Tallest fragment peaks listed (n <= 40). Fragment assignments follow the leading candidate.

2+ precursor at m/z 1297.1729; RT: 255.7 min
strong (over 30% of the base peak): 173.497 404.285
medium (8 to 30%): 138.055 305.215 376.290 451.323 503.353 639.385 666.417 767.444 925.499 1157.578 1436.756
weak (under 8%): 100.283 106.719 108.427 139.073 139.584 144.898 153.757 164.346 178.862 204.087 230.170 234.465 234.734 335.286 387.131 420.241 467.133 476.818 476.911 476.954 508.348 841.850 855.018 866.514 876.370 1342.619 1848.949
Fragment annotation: y1+ = 451.323, y2+ = 508.348, y3+ = 639.385, y4+ = 767.444, y5+ = 866.514, y10+ = 1436.756, b1+ = 404.285, b2+ = 503.353, b3+ = 666.417, b6+ = 925.499, b8+ = 1157.578, a1+ = 376.290, intact tag = 305.215
Suggested sequence: (+304.21)-VVYSGDTMPC(+57.02)EALVQMGK(+304.21), 0.99
Modifications: a TMTpro tag on the N-terminus, carbamidomethylation on C10 and a TMTpro tag on K18 | Chemical formula: C100[13C]14H187N23[15N]4O34S3 | Precursor mass error: +2.5 ppm | Cleavages seen: 10 of 17 | Source protein: Zinc phosphodiesterase ELAC protein 2 (Elac2, Q80Y81) | Protein positions: 657-674

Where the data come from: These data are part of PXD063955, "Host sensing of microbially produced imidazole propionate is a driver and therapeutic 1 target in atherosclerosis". The biological source of the sample is Mus musculus. Protein digestion was performed with trypsin. The instrument in this experiment was Orbitrap Fusion; ions were fragmented by HCD.